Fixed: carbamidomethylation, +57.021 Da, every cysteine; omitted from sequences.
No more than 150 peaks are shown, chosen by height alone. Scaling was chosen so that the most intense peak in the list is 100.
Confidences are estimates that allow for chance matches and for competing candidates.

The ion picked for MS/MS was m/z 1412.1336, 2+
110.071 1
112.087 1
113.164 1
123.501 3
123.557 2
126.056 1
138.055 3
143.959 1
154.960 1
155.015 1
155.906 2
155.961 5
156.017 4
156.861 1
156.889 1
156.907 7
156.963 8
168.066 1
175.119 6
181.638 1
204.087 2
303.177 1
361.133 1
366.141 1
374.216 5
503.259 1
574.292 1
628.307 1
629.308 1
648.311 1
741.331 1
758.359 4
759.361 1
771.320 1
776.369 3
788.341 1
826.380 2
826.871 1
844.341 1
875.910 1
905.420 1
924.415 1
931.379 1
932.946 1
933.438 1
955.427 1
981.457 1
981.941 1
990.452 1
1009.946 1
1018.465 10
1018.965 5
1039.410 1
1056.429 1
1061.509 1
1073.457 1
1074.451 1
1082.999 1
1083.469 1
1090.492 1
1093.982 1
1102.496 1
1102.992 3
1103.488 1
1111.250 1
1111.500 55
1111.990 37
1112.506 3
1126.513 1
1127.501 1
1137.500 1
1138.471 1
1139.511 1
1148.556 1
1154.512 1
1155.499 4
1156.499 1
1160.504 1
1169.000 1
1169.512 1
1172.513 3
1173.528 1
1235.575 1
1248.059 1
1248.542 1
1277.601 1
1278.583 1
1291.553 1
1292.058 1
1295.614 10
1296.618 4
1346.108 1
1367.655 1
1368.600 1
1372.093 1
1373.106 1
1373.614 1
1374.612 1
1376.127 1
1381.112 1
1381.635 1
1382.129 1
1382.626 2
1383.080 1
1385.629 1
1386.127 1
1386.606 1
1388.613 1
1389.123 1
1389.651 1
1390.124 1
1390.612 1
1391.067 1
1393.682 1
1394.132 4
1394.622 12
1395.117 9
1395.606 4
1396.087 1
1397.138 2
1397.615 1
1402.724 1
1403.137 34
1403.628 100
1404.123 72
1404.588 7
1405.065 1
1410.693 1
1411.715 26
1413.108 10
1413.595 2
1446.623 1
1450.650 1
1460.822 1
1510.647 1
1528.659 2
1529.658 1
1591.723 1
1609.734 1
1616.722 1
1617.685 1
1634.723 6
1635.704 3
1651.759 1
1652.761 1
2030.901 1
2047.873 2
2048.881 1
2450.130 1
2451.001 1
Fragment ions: 175.119 [y1], 303.177 [y2], 374.216 [y3], 503.259 [y4], 574.292 [y5], 776.369 [y6], 905.420 [y7], 1061.509 [y8], 1148.556 [y9], 1295.614 [y10], 1651.759 [y14], 826.380 [y14(2+)], 875.910 [y15(2+)], 932.946 [y16(2+)], 1018.465 [y18(2+)], 1082.999 [y19(2+)], 1111.500 [y20(2+)], 1169.000 [y21(2+)], 1248.059 [y23(2+)], 1291.553 [y24(2+)], 788.341 [b8], 1073.457 [b11], 1172.513 [b12], 1528.659 [b16], 2047.873 [b20], 758.359 [y6-H2O], 1277.601 [y10-H2O], 1278.583 [y10-NH3], 1450.650 [y12-NH3], 1634.723 [y14-NH3], 924.415 [y16-NH3(2+)], 981.457 [y17-NH3(2+)], 1009.946 [y18-NH3(2+)], 1102.496 [y20-H2O(2+)], 1102.992 [y20-NH3(2+)], 1160.504 [y21-NH3(2+)], 771.320 [b8-NH3], 1056.429 [b11-NH3], 1154.512 [b12-H2O], 1155.499 [b12-NH3], 1510.647 [b16-H2O], 2030.901 [b20-NH3], 1403.137 [prec-H2O(2+)], 1403.628 [prec-NH3(2+)], 361.133 [SGTD internal], 112.087 [imm R-NH3], 759.361 [y6-H2O isotope], 1018.965 [y18(2+) isotope], 1074.451 [b11 isotope], 1103.488 [y20-NH3(2+) isotope], 1156.499 [b12-NH3 isotope], 1292.058 [y24(2+) isotope], 1296.618 [y10 isotope], 1404.123 [prec-NH3(2+) isotope], 1529.658 [b16 isotope], 1652.761 [y14 isotope], 2048.881 [b20 isotope]
Candidate sequences:
1) QISGTDGEGNNVPSGDFSREW[Oxidation]AEAQR - moderate
Precursor neutral mass: 2822.253 Da

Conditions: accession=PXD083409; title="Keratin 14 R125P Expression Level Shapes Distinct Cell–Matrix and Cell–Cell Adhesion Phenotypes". This sample is of Homo sapiens origin. Sample details: material: integrin adhesion complexes from keratinocytes; time: 72 h culture; extract: DTBP-crosslinked integrin adhesion complex isolation, in-gel trypsin digestion. Proteins were subjected to digestion with trypsin. What were the spectra measured on? Q Exactive HF.